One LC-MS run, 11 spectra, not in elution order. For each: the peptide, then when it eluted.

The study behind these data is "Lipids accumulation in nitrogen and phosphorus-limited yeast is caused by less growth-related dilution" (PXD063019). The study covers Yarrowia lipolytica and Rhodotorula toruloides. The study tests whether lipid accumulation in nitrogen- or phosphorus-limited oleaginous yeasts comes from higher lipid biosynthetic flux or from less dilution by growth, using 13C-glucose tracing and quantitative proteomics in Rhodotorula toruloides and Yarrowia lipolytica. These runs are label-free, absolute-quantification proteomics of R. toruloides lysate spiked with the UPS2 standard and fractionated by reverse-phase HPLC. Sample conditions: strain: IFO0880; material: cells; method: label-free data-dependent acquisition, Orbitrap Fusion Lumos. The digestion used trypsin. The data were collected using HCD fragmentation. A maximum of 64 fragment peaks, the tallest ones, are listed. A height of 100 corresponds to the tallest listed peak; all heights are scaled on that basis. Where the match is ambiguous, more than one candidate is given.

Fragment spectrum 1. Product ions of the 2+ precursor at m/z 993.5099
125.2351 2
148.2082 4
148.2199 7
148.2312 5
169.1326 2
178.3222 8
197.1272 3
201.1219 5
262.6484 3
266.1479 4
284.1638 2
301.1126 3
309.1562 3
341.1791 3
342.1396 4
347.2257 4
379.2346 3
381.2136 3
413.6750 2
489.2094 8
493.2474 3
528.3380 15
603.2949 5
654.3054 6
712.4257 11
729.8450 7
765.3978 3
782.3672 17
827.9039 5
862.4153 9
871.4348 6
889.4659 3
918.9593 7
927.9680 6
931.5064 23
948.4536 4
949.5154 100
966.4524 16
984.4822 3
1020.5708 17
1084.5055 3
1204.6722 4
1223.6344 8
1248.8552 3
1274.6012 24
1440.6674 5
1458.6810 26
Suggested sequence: KPDPSEQPSPPNPSPVSLL - 99%
What each peak is:
  169.1326 internal-PV-28
  197.1272 internal-PV
  201.1219 internal-SL
  309.1562 internal-PPN
  341.1791 b3
  381.2136 internal-PSPV
  528.3380 y5
  654.3054 b6
  712.4257 y7
  729.8450 b14(2+)
  782.3672 b7
  827.9039 b16(2+)
  862.4153 b17-18(2+)
  871.4348 b17(2+)
  918.9593 b18-18(2+)
  927.9680 b18(2+)
  948.4536 b9-18
  966.4524 b9
  1020.5708 y10
  1204.6722 y12
  1274.6012 b12
  1440.6674 b14-18
  1458.6810 b14
RT: 70.1 min

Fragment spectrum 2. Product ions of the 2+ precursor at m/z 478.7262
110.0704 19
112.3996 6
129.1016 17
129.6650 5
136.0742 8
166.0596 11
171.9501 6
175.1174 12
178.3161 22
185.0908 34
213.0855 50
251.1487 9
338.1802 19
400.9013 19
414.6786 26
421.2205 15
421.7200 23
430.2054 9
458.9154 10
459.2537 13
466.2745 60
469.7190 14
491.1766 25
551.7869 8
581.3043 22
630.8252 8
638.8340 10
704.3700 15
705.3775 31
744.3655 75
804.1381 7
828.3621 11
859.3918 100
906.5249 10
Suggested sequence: PDYDYRK - 95%
What each peak is:
  129.1016 y1-18
  136.0742 imm Y
  185.0908 a2
  213.0855 b2
  430.2054 y6(2+)
  466.2745 y3
  469.7190 p-18(2+)
  491.1766 b4
  581.3043 y4
  744.3655 y5
  859.3918 y6
RT: 19.7 min

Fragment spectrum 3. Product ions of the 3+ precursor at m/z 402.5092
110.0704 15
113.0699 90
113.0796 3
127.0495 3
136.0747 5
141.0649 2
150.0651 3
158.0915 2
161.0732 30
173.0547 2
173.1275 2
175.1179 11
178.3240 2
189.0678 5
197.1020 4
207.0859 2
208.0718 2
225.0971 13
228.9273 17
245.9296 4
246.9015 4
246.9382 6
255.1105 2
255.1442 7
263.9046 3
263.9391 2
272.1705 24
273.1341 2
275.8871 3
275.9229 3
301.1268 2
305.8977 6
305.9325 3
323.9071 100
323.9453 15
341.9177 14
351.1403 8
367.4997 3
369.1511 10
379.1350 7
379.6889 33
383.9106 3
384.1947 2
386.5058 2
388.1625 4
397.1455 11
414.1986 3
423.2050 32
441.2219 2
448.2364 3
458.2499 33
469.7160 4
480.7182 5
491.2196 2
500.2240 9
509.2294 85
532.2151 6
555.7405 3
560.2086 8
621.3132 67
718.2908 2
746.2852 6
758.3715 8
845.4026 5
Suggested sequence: GMGDSHYWPR - 99%
What each peak is:
  110.0704 imm H
  136.0747 imm Y
  158.0915 y1-17
  161.0732 a2
  173.0547 internal-GD
  175.1179 y1
  189.0678 b2
  197.1020 internal-SH-28
  207.0859 internal-SH-18
  225.0971 internal-SH
  255.1442 y2-17
  272.1705 y2
  273.1341 internal-HY-28
  301.1268 internal-HY
  379.6889 y5(2+)
  388.1625 internal-SHY
  397.1455 internal-GDSH
  414.1986 y6-18(2+)
  423.2050 y6(2+)
  441.2219 y3-17
  458.2499 y3
  480.7182 y7(2+)
  500.2240 y8-18(2+)
  509.2294 y8(2+)
  621.3132 y4
  758.3715 y5
  845.4026 y6
RT: 37.4 min

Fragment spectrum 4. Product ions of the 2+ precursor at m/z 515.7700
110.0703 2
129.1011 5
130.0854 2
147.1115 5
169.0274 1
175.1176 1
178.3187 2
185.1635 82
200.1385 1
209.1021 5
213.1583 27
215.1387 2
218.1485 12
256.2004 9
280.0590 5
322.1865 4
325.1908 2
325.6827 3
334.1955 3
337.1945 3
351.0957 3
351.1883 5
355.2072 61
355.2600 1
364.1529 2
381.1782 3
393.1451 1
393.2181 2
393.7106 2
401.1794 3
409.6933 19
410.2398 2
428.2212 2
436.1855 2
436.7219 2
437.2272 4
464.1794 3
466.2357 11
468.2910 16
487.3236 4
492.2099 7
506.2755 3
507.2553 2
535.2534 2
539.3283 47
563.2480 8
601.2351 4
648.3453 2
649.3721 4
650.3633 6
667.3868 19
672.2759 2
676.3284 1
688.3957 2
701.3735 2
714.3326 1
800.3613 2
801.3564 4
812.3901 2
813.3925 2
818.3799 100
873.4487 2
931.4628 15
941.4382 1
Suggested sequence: VIC(+47.98)QAIHAK - 90%
What each peak is:
  110.0703 imm H
  129.1011 y1-18
  130.0854 y1-17
  147.1115 y1
  185.1635 a2
  200.1385 y2-18
  209.1021 internal-HA
  213.1583 b2
  218.1485 y2
  280.0590 internal-C(+47.98)Q
  322.1865 internal-AIH
  325.6827 y6-17(2+)
  334.1955 y6(2+)
  337.1945 y3-18
  351.0957 internal-C(+47.98)QA
  355.2072 y3
  364.1529 b3
  393.1451 internal-IC(+47.98)Q
  401.1794 y7-17(2+)
  409.6933 y7(2+)
  464.1794 internal-IC(+47.98)QA
  466.2357 y8(2+)
  468.2910 y4
  492.2099 b4
  507.2553 p-17(2+)
  535.2534 a5
  539.3283 y5
  563.2480 b5
  650.3633 y6-17
  667.3868 y6
  676.3284 b6
  801.3564 y7-17
  813.3925 b7
  818.3799 y7
  931.4628 y8
RT: 27.9 min

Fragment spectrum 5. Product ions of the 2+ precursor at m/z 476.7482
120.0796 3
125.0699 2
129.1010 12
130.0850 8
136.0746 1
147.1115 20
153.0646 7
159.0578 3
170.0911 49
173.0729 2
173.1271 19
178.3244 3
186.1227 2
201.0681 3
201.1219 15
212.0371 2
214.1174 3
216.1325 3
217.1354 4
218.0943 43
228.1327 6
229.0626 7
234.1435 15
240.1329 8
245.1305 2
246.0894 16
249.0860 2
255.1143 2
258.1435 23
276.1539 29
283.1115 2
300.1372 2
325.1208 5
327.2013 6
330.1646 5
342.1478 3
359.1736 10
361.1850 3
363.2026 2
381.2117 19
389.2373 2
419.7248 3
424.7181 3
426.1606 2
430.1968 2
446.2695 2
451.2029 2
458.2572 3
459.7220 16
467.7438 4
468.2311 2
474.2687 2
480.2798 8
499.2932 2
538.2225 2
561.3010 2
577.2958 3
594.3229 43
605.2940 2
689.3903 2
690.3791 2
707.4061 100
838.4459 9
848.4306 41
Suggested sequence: NMLNVFSK - 99%
What each peak is:
  120.0796 imm F
  129.1010 y1-18
  130.0850 y1-17
  147.1115 y1
  186.1227 internal-NV-28
  214.1174 internal-NV
  216.1325 y2-18
  217.1354 internal-ML-28
  218.0943 a2
  228.1327 internal-LN
  229.0626 b2-17
  234.1435 y2
  245.1305 internal-ML
  246.0894 b2
  327.2013 internal-LNV
  342.1478 b3-17
  359.1736 b3
  361.1850 internal-NVF
  363.2026 y3-18
  381.2117 y3
  419.7248 y7(2+)
  467.7438 p-18(2+)
  468.2311 p-17(2+)
  474.2687 internal-LNVF
  480.2798 y4
  577.2958 y5-17
  594.3229 y5
  689.3903 y6-18
  690.3791 y6-17
  707.4061 y6
  838.4459 y7
RT: 59.3 min

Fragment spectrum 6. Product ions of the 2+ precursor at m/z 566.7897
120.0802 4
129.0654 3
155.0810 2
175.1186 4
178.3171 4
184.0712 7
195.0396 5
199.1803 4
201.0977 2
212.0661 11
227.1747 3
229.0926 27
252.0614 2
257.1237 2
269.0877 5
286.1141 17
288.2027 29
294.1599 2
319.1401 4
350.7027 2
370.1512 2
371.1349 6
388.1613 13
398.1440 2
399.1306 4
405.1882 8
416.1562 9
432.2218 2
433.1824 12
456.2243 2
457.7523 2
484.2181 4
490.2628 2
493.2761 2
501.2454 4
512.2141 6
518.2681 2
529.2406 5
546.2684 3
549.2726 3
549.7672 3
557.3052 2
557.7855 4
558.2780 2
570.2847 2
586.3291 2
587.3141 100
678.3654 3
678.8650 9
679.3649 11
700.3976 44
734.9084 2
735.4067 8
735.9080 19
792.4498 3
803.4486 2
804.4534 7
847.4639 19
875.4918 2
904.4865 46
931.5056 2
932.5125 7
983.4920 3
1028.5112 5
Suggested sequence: NNGFLPSDIR - 99%
What each peak is:
  120.0802 imm F
  175.1186 y1
  201.0977 a2
  212.0661 b2-17
  229.0926 b2
  269.0877 b3-17
  286.1141 b3
  288.2027 y2
  294.1599 y5(2+)
  319.1401 internal-NGF
  350.7027 y6(2+)
  405.1882 a4
  416.1562 b4-17
  432.2218 internal-NGFL
  433.1824 b4
  490.2628 y4
  518.2681 a5
  529.2406 b5-17
  546.2684 b5
  557.7855 p-18(2+)
  558.2780 p-17(2+)
  570.2847 y5-17
  587.3141 y5
  700.3976 y6
  847.4639 y7
  904.4865 y8
RT: 54.5 min

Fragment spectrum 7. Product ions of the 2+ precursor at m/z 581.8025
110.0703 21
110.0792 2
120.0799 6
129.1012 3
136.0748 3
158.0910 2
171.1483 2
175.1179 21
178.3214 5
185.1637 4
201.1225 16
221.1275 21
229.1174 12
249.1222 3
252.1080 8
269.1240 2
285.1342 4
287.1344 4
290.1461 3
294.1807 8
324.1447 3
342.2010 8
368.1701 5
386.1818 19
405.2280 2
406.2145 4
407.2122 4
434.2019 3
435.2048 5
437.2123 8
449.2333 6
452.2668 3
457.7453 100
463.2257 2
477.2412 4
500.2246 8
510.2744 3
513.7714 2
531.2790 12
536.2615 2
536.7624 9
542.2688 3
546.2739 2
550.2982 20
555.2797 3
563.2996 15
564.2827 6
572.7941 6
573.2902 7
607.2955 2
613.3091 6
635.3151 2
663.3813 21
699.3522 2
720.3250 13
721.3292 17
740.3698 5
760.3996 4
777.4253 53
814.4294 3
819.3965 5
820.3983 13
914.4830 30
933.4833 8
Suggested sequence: TFHNILFDR - 99%
What each peak is:
  110.0703 imm H
  120.0799 imm F
  158.0910 y1-17
  175.1179 y1
  221.1275 a2
  249.1222 b2
  252.1080 internal-HN
  285.1342 internal-FH
  290.1461 y2
  368.1701 b3-18
  386.1818 b3
  437.2123 y3
  449.2333 y7-17(2+)
  457.7453 y7(2+)
  500.2246 b4
  531.2790 y8(2+)
  550.2982 y4
  572.7941 p-18(2+)
  573.2902 p-17(2+)
  613.3091 b5
  663.3813 y5
  760.3996 y6-17
  777.4253 y6
  914.4830 y7
RT: 57.9 min

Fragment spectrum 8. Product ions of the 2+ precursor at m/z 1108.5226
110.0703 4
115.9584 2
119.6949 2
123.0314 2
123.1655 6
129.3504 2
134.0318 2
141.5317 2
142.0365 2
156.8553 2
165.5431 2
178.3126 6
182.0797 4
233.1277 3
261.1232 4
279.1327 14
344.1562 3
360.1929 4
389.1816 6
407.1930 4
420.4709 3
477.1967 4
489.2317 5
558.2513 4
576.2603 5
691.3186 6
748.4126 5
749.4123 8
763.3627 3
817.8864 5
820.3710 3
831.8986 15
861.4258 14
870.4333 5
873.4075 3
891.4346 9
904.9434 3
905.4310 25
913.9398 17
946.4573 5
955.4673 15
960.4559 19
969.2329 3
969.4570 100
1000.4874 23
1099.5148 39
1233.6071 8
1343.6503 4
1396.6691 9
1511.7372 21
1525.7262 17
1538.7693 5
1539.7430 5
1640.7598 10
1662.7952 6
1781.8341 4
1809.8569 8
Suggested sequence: ESPYVEPAGRNPVEHFQPY - 99%
What each peak is:
  110.0703 imm H
  182.0797 y1
  261.1232 y2-18
  279.1327 y2
  360.1929 internal-PYV
  389.1816 y3-18
  407.1930 y3
  477.1967 b4
  489.2317 internal-PYVE
  558.2513 b5-18
  576.2603 b5
  691.3186 y5
  763.3627 b14(2+)
  820.3710 y6
  831.8986 b15(2+)
  861.4258 y15-18(2+)
  870.4333 y15(2+)
  873.4075 b8
  905.4310 b16(2+)
  960.4559 b17-18(2+)
  969.4570 b17(2+)
  1000.4874 y17(2+)
  1099.5148 p-18(2+)
  1343.6503 y11
  1396.6691 b13
  1511.7372 y13
  1525.7262 b14
  1640.7598 y14
  1662.7952 b15
  1809.8569 b16
RT: 54.7 min

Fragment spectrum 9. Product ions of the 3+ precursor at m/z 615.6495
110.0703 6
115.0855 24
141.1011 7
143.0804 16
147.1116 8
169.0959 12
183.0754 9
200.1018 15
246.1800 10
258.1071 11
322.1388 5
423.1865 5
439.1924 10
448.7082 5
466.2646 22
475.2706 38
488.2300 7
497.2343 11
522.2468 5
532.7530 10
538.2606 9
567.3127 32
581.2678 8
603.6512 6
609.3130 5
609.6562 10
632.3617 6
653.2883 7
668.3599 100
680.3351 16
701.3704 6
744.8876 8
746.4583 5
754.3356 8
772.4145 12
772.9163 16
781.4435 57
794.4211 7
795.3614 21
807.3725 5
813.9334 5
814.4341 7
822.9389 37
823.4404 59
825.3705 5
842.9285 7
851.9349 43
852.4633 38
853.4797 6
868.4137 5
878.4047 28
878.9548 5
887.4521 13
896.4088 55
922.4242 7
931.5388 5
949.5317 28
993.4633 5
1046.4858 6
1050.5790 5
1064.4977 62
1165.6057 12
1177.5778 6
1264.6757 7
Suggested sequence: AADVSHVDTPAITTGYVK - 99%
What each peak is:
  110.0703 imm H
  115.0855 a2
  141.1011 internal-PA-28
  143.0804 b2
  147.1116 y1
  169.0959 internal-PA
  246.1800 y2
  258.1071 b3
  322.1388 internal-TGY
  423.1865 internal-TTGY
  439.1924 internal-DVSH
  448.7082 b9(2+)
  466.2646 y4
  475.2706 y9(2+)
  488.2300 b10-18(2+)
  497.2343 b10(2+)
  532.7530 b11(2+)
  567.3127 y5
  581.2678 b6
  668.3599 y6
  680.3351 b7
  701.3704 y13(2+)
  744.8876 y14(2+)
  781.4435 y7
  794.4211 y15(2+)
  795.3614 b8
  842.9285 y16-18(2+)
  851.9349 y16(2+)
  868.4137 a9
  878.4047 b9-18
  887.4521 y17(2+)
  896.4088 b9
  949.5317 y9
  993.4633 b10
  1046.4858 b11-18
  1050.5790 y10
  1064.4977 b11
  1165.6057 y11
  1177.5778 b12
  1264.6757 y12
RT: 55.0 min

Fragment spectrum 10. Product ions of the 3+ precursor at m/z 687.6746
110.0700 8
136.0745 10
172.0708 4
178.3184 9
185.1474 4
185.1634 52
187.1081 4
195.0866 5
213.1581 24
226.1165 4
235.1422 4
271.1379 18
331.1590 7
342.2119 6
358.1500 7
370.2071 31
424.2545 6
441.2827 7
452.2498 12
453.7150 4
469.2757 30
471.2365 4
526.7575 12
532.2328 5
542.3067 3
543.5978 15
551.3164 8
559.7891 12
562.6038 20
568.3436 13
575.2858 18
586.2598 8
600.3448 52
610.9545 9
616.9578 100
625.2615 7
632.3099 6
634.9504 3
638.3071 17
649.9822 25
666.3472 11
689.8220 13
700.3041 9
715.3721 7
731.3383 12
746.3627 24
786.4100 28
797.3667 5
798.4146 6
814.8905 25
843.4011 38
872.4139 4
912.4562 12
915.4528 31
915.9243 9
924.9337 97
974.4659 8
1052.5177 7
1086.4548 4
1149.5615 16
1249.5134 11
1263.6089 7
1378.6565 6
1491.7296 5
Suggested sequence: IVYGHLDNPHEADIRPGAS - 99%
What each peak is:
  110.0700 imm H
  136.0745 imm Y
  185.1634 a2
  195.0866 internal-GH
  213.1581 b2
  226.1165 internal-PGA
  331.1590 y4
  358.1500 internal-YGH
  471.2365 internal-YGHL
  526.7575 y10(2+)
  562.6038 y16(3+)
  575.2858 y11(2+)
  600.3448 y6
  616.9578 y17(3+)
  632.3099 y12(2+)
  638.3071 b11(2+)
  649.9822 y18(3+)
  689.8220 y13(2+)
  715.3721 y7
  731.3383 b13(2+)
  746.3627 y14(2+)
  786.4100 y8
  798.4146 b7
  814.8905 y15(2+)
  843.4011 y16(2+)
  912.4562 b8
  915.4528 y9
  915.9243 y17-18(2+)
  924.9337 y17(2+)
  974.4659 y18(2+)
  1052.5177 y10
  1149.5615 y11
  1263.6089 y12
  1491.7296 y14
RT: 40.9 min

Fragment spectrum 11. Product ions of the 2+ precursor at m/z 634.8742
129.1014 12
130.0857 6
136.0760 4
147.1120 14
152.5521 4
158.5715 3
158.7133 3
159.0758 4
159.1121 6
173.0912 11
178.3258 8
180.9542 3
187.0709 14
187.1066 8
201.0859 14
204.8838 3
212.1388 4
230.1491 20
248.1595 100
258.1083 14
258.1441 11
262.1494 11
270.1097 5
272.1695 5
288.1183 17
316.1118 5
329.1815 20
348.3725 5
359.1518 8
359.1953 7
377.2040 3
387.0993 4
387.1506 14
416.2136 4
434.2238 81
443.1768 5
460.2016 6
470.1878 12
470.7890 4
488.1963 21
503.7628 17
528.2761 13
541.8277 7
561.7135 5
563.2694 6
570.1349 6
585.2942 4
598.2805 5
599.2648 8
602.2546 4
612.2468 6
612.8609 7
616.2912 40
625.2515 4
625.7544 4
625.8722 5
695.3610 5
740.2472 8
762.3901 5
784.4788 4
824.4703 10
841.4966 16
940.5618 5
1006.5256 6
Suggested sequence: SVAAVGTVGVRPR - 95%
What each peak is:
  159.1121 a2
  187.1066 b2
  230.1491 a3
  258.1441 b3
  272.1695 y2
  329.1815 b4
  470.7890 y9(2+)
  541.8277 y11(2+)
  625.8722 p-18(2+)
  784.4788 y7
  824.4703 y8-17
  841.4966 y8
  940.5618 y9
RT: 33.6 min